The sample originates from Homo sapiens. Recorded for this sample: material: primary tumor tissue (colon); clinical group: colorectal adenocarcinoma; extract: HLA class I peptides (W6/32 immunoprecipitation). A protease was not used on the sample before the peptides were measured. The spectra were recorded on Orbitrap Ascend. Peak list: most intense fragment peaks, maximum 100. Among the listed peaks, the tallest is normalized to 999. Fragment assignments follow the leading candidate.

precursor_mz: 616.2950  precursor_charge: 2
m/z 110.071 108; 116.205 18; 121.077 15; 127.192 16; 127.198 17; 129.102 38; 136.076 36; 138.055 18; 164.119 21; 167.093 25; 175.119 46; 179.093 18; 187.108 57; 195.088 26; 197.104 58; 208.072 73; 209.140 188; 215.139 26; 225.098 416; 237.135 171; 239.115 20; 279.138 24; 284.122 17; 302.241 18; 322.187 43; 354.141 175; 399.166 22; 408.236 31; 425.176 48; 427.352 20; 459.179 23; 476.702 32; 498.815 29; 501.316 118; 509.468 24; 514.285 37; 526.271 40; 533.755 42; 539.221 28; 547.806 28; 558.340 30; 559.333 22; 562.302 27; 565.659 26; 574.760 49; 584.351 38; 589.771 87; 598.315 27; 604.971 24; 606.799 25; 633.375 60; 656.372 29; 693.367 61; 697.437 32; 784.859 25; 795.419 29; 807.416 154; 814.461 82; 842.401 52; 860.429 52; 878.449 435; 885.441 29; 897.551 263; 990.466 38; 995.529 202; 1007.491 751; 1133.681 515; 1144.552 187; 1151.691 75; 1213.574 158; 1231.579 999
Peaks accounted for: prec = 1231.579, y9 = 1007.491, y8 = 878.449, b2 = 225.098, y10 = 1144.552, b3 = 354.141, y7 = 807.416, H immonium = 110.071, y6 = 693.367, a2 = 197.104, b4 = 425.176, y2 = 322.187, b10²⁺ = 533.755, y9-NH3 = 990.466, b5 = 539.221
Proposed sequence: SHEANSNAVRF [very strong, 99%]
Molecular formula: C51H78N18O18
Calculated monoisotopic mass: 1230.5741 Da
Mass error: +1.1 ppm
Intensity explained: 52%
From protein: Condensin complex subunit 3 (NCAPG, Q9BPX3)
Protein positions: 106-116
Species: Homo sapiens
Residues whose order the peaks leave open: S6-V9